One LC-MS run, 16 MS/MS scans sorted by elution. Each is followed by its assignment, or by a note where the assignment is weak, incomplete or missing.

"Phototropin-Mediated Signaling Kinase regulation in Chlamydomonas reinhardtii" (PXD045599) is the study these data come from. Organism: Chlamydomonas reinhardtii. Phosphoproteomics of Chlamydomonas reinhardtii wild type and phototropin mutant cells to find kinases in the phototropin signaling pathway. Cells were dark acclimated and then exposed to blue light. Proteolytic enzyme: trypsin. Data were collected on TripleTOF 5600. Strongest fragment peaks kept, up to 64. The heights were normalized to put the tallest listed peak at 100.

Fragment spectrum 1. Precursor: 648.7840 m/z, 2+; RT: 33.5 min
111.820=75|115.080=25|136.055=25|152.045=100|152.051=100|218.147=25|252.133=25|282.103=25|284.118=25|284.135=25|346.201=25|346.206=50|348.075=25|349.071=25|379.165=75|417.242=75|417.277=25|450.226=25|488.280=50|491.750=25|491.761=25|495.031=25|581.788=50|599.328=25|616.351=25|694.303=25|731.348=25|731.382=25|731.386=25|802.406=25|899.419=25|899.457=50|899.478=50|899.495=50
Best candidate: EST[Phospho]PADQAAGAAK
Confidence: probable, 95%
Backbone bonds with an ion: 8 of 12
Source protein: PWWP domain-containing protein (CHLRE_06g270700v5, A0A2K3DNA1)
Measured neutral mass: 1295.553 Da
Residues the ladder does not order: E1-T3, G10-A11, A12-K13
Marked peaks: 218.147 y2, 346.206 y4, 417.242 y5, 450.226 y10^2, 488.280 y6, 491.750 y11-H3PO4^2, 616.351 y7, 731.382 y8, 802.406 y9, 899.457 y10

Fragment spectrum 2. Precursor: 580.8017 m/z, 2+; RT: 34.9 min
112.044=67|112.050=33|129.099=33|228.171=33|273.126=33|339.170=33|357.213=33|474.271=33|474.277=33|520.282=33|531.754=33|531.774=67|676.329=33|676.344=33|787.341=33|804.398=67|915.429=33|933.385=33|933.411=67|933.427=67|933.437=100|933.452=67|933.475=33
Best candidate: VKEQSDLADR
Confidence: probable, 90%
Backbone bonds with an ion: 4 of 9
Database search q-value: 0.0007
Source protein: Uncharacterized protein (CHLRE_02g119550v5, A0A2K3E3K1)
Measured neutral mass: 1159.589 Da
Residues the ladder does not order: V1-K2, S5-D6, L7-R10
Marked peaks: 228.171 b2, 357.213 b3, 474.271 y4, 676.329 y6, 804.398 y7, 915.429 y8-H2O, 933.427 y8

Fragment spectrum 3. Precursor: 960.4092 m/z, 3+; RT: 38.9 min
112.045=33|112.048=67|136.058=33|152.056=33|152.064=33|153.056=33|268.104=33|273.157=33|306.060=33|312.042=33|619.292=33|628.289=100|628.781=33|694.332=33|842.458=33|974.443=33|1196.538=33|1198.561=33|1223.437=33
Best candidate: LPGSSSAAAGNNGNGAASTAS[Phospho]AGSM[Oxidation]SGTTGSGK
Confidence: unlikely, 15%
Other candidates: LPGSSSAAAGNNGNGAASTASAGS[Phospho]M[Oxidation]SGTTGSGK, unlikely, 10%; LPGSSSAAAGNNGNGAASTASAGSM[Oxidation]SGTTGS[Phospho]GK, unlikely, 10%; other, likely, 65%
The peaks do not settle the modification site.
Measured neutral mass: 2878.206 Da
Marked peaks (first sequence): 273.157 y3-H2O, 694.332 y8, 1196.538 y14-H3PO4, 1198.561 b14, 1223.437 y13

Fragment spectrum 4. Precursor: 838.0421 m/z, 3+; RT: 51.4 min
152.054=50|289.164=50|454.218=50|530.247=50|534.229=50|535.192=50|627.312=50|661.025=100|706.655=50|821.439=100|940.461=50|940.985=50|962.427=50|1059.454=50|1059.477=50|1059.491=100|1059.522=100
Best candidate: AQS[Phospho]PAPAAS[Phospho]NGAAAKPPGFGEADGGR
Confidence: possible, 60%
Other candidates: other, possible, 40%
Measured neutral mass: 2511.104 Da
Marked peaks: 289.164 y3, 530.247 y11^2, 535.192 b5, 940.461 y21-H3PO4^2, 962.427 y10, 1059.491 y11

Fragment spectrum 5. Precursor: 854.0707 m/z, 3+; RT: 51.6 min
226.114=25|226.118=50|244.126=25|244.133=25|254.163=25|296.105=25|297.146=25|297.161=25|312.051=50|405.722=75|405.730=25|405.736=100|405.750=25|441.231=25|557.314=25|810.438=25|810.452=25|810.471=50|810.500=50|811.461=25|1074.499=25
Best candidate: AATAPS[Phospho]GSENGAVAIEEDPRPTSPR
Confidence: unlikely, 30%
Other candidates: AATAPSGS[Phospho]ENGAVAIEEDPRPTSPR, unlikely, 20%; AAT[Phospho]APSGSENGAVAIEEDPRPTSPR, unlikely, 5%; other, possible, 45%
The peaks do not settle the modification site.
Measured neutral mass: 2559.190 Da
Marked peaks (first sequence): 226.118 b3-H2O, 244.126 b3, 254.163 y2-H2O, 297.161 b4-H2O, 405.730 y7^2, 557.314 y5, 810.452 y7, 811.461 y7+i, 1074.499 y21-H3PO4^2

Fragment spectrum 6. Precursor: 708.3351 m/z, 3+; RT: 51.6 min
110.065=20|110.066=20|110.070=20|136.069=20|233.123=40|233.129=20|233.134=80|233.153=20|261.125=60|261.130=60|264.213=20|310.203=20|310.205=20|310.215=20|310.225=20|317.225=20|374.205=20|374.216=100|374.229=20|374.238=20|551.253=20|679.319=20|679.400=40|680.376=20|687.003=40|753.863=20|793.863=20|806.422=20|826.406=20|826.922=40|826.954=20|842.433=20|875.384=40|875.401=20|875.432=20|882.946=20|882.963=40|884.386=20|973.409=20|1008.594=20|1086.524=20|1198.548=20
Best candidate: M[Oxidation]LIYGGDERPDT[Phospho]PQHIGK
Confidence: probable, 90%
Backbone bonds with an ion: 6 of 17
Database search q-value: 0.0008
Source protein: Uncharacterized protein (CHLRE_08g367550v5, A0A2K3DGZ5)
Measured neutral mass: 2121.983 Da
Residues the ladder does not order: M1-L2, G5-D7, E8-T12, P13-H15, I16-K18
Marked peaks: 110.070 imm. H, 233.134 a2, 261.125 b2, 310.215 b3-CH4SO, 317.225 y3, 374.216 b3, 679.319 y11^2, 679.400 y6, 687.003 parent-CH4SO^3, 793.863 y14^2, 826.406 y15-H3PO4^2, 875.384 y15^2, 882.946 y16-H3PO4^2

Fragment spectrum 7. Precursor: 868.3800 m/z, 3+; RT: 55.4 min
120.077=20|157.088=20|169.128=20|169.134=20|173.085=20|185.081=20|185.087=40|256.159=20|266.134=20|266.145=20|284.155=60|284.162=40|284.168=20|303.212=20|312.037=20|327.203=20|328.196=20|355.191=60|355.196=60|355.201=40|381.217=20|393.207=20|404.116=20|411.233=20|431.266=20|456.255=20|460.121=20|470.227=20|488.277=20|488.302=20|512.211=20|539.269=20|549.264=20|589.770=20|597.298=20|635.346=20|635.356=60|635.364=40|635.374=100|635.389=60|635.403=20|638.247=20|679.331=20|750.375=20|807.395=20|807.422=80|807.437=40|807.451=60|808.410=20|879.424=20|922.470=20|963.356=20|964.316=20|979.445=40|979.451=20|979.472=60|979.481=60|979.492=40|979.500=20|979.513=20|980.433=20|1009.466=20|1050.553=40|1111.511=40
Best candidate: SPVATTAS[Phospho]LDGDDDGAAGDGDFGAGKR
Confidence: possible, 55%
Other candidates: SPVATT[Phospho]ASLDGDDDGAAGDGDFGAGKR, unlikely, 25%; SPVAT[Phospho]TASLDGDDDGAAGDGDFGAGKR, unlikely, 5%
The peaks do not settle the modification site.
Source protein: AAA+ ATPase domain-containing protein (CHLRE_16g676850v5, A0A2K3CVB9)
Measured neutral mass: 2602.118 Da
Marked peaks (first sequence): 266.145 b3-H2O, 284.162 b3, 303.212 y2, 327.203 a4, 355.196 b4, 431.266 y4, 488.302 y5, 589.770 y13^2, 635.364 y6, 750.375 y7, 807.422 y8, 979.451 y10

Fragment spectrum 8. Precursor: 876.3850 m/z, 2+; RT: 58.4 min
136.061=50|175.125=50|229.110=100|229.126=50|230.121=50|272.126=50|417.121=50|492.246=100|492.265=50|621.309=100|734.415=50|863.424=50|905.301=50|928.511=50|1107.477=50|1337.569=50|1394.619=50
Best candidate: LDEGDDDEELEGM[Oxidation]LR
Confidence: probable, 90%
Backbone bonds with an ion: 3 of 14
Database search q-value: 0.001
Source protein: Uncharacterized protein (CHLRE_07g331850v5, A0A2K3DJY4)
Measured neutral mass: 1750.755 Da
Residues the ladder does not order: L1-G4, D5-L10, G12-R15
Marked peaks: 492.265 y4, 621.309 y5, 1337.569 y11

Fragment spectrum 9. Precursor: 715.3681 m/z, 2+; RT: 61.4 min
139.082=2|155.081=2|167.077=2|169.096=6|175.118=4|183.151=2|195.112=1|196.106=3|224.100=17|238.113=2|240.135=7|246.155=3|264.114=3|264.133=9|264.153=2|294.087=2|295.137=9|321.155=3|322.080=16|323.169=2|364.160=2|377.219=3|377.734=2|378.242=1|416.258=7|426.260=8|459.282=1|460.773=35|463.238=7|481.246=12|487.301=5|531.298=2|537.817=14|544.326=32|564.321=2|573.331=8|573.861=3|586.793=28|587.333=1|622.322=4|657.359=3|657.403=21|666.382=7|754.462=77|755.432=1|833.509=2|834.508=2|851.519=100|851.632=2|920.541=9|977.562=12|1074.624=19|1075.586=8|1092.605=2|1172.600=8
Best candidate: VSAPGS[Phospho]PPLGAGLAR
Confidence: confident, 99%
Backbone bonds with an ion: 10 of 14
Source protein: CBS domain-containing protein (CHLRE_02g112600v5, A0A2K3E328)
Measured neutral mass: 1428.722 Da
Residues the ladder does not order: V1-S2, P4-S6, G12-L13
Marked peaks: 155.081 internal-PG, 169.096 b2-H2O, 175.118 y1, 195.112 internal-PP, 240.135 b3-H2O, 246.155 y2, 322.080 internal-PGS[Phospho], 377.734 y8^2, 416.258 y4, 426.260 y9^2, 460.773 y10-H3PO4^2, 481.246 b6-H3PO4, 487.301 y5, 537.817 y12-H3PO4^2, 544.326 y6, 573.331 y13-H3PO4^2, 586.793 y12^2, 622.322 y13^2, 657.403 y7, 666.382 parent-H3PO4^2, 754.462 y8, 851.519 y9, 920.541 y10-H3PO4, 977.562 y11-H3PO4, 1074.624 y12-H3PO4, 1172.600 y12

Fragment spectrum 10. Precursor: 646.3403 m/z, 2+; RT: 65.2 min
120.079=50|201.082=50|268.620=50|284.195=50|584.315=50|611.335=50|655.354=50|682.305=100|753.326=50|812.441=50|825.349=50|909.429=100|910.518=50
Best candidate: LGLVGVAPAATS[Phospho]R
Confidence: possible, 55%
Other candidates: LGLVGVAPAAT[Phospho]SR, unlikely, 35%
The peaks do not settle the modification site.
Source protein: Cytochrome P450 (CHLRE_07g357157v5, A0A2K3DLQ3)
Measured neutral mass: 1290.666 Da
Marked peaks (first sequence): 284.195 b3, 584.315 y6-H3PO4, 655.354 y7-H3PO4, 682.305 y6, 753.326 y7, 909.429 y9, 910.518 y10-H3PO4

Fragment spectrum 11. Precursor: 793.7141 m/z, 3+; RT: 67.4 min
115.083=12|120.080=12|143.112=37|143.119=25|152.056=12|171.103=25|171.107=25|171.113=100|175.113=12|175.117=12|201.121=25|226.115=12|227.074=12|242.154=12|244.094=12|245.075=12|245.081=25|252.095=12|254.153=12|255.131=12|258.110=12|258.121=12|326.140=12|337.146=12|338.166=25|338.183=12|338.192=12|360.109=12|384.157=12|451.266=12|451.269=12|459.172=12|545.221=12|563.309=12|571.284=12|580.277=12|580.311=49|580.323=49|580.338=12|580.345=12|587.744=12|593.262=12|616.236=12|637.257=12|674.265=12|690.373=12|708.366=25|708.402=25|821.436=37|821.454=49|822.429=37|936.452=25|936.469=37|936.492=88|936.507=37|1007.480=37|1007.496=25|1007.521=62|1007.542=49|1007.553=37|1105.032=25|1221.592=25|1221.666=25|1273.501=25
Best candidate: VAAGGEDADKDEDVADLQELYR
Confidence: confident, 99%
Backbone bonds with an ion: 12 of 21
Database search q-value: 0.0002
Source protein: arginine--tRNA ligase (CHLRE_03g143887v5, A0A2K3DV46)
Measured neutral mass: 2378.120 Da
Residues the ladder does not order: V1-A2, G4-E12
Marked peaks: 143.119 a2, 171.113 b2, 175.117 y1, 242.154 b3, 244.094 internal-GGE, 338.183 y2, 451.266 y3, 459.172 internal-DEDV, 580.311 y4, 637.257 b13^2, 708.366 y5, 821.454 y6, 936.469 y7, 1007.521 y8, 1221.592 y10, 1273.501 b13

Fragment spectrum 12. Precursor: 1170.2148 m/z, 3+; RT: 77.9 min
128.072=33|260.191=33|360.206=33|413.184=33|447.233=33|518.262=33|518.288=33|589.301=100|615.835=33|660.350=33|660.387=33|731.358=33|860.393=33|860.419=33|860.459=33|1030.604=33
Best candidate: EAPPT[Phospho]PERPLAALSYASSDDEEELEAAAASGQR
Confidence: unlikely, 25%
Other candidates: EAPPTPERPLAALSYASS[Phospho]DDEEELEAAAASGQR, unlikely, 10%; EAPPTPERPLAALSYAS[Phospho]SDDEEELEAAAASGQR, unlikely, 10%; EAPPTPERPLAALS[Phospho]YASSDDEEELEAAAASGQR, unlikely, 10%; other, possible, 45%
The peaks do not settle the modification site.
Measured neutral mass: 3507.623 Da
Marked peaks (first sequence): 447.233 y4, 518.262 y5, 589.301 y6, 660.350 y7, 860.419 y9

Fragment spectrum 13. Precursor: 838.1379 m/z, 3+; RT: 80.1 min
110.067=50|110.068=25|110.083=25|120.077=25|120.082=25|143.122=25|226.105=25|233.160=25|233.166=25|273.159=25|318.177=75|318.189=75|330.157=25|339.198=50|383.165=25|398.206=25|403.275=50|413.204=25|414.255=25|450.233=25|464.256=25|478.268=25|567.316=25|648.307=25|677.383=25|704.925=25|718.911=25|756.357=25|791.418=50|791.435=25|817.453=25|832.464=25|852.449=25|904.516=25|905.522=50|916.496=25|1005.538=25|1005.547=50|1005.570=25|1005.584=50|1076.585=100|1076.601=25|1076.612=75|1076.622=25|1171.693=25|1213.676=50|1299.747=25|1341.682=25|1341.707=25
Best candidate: GLFIIDKEGVVQHATINNLAFGR
Confidence: probable, 90%
Backbone bonds with an ion: 9 of 22
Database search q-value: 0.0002
Measured neutral mass: 2511.392 Da
Residues the ladder does not order: G1-F3, I4-E8, G9-V11, N18-R23
Marked peaks: 120.082 imm. F, 318.177 b3, 478.268 b9-H2O^2, 677.383 y6, 718.911 b13^2, 791.418 y7, 832.464 parent-NH3^3, 904.516 y8, 916.496 b8, 1005.547 y9, 1076.585 y10, 1171.693 b11, 1299.747 b12, 1341.707 y12

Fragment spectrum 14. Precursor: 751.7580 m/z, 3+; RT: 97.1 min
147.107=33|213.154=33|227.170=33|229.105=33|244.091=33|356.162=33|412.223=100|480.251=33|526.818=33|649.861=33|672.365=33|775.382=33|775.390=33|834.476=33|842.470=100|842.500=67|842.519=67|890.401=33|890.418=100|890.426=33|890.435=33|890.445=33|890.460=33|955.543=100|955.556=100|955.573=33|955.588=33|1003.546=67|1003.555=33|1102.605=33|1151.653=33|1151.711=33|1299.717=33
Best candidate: LPGSGLIFGLPVVLDTNNEAVK
Confidence: possible, 60%
Other candidates: other, possible, 40%
Measured neutral mass: 2252.252 Da
Marked peaks: 412.223 b5, 775.390 y7, 842.470 b9, 890.418 y8, 955.556 b10

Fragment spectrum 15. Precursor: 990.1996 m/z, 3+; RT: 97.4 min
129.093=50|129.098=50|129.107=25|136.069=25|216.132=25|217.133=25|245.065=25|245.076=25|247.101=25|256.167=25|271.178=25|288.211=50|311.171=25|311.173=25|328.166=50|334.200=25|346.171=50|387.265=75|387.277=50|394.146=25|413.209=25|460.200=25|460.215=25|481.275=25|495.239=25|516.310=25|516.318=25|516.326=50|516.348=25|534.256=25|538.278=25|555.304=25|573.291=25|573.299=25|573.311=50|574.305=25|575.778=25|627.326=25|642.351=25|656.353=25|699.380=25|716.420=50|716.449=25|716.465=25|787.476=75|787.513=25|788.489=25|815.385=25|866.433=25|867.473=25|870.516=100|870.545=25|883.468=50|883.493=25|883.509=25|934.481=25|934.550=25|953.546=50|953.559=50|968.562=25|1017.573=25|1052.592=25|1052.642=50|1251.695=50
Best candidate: DESKIPVNPFTAGVYVAVM[Oxidation]M[Oxidation]ATVEVLR
Confidence: probable, 90%
Backbone bonds with an ion: 8 of 26
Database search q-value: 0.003
Source protein: Acetohydroxy-acid reductoisomerase (CHLRE_10g434750v5, A8IAT4)
Measured neutral mass: 2967.577 Da
Residues the ladder does not order: D1-E2, S3-K4, P6-N8, P9-M20, T22-V23, V25-R27
Marked peaks: 245.076 b2, 271.178 y2-NH3, 387.277 y3, 460.200 b4, 516.318 y4, 573.291 b5, 716.420 y6, 787.476 y7, 866.433 b8-NH3, 883.468 b8

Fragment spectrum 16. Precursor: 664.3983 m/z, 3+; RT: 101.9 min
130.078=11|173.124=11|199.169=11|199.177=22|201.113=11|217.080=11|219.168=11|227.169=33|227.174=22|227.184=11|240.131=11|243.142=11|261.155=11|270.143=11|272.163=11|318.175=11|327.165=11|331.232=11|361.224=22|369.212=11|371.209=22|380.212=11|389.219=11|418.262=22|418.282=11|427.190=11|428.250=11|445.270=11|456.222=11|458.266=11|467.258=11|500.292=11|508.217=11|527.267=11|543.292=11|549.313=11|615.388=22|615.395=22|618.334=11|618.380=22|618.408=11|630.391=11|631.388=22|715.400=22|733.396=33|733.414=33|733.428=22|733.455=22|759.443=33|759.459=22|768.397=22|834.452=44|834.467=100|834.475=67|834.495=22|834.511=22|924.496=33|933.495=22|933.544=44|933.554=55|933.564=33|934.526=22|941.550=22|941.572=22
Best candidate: LLAFGISGLSVVTDSLSAIK
Confidence: probable, 90%
Backbone bonds with an ion: 9 of 19
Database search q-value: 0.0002
Source protein: formate C-acetyltransferase (CHLRE_01g044800v5, A0A2K3E7P1)
Measured neutral mass: 1990.173 Da
Residues the ladder does not order: A3-I6, S7-G8, L9-V11, S15-L16, A18-K20
Marked peaks: 199.177 a2, 227.174 b2, 331.232 y3, 389.219 internal-LAFG, 418.262 y4, 458.266 y9-H2O^2, 467.258 y9^2, 615.388 b6, 618.380 y6, 715.400 y7-H2O, 733.414 y7, 759.443 b8, 834.452 y8, 941.550 b10-H2O